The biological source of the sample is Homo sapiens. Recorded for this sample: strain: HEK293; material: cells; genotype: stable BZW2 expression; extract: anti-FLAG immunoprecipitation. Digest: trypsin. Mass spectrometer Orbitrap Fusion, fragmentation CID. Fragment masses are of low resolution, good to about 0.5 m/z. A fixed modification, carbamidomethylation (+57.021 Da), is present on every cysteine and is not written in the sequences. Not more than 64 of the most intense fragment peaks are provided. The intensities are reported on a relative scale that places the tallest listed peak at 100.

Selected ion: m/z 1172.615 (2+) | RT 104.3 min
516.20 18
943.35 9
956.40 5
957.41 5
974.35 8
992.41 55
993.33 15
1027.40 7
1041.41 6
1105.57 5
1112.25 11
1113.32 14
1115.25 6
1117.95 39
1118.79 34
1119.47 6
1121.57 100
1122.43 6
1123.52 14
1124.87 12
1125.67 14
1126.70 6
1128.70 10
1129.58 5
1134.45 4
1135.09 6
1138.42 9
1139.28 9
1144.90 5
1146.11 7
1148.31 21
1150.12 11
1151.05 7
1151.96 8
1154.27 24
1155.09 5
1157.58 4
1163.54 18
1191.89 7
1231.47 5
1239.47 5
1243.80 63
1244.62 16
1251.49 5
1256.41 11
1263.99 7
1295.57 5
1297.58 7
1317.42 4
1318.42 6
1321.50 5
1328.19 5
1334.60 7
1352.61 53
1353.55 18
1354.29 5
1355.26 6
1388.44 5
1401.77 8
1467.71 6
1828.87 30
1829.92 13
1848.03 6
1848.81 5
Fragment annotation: 956.40 -> y10, 1027.40 -> y11 +A, 1239.47 -> y13 +LV, 1352.61 -> y14 +I, 1467.71 -> y15 +D, 1828.87 -> y18 +TLF, 516.20 -> b4, 992.41 -> b8, 1105.57 -> b9 +I, 1848.03 -> b17, 1334.60 -> y14-H2O, 974.35 -> b8-H2O, 1163.54 -> precursor-H2O++, 993.33 -> b8 13C, 1353.55 -> y14 13C
Best candidate: R(+10)YADTLFDILVAGSMLAPGGTR(+10)
Conf.: 90%
Theoretical neutral mass: 2343.2160 Da | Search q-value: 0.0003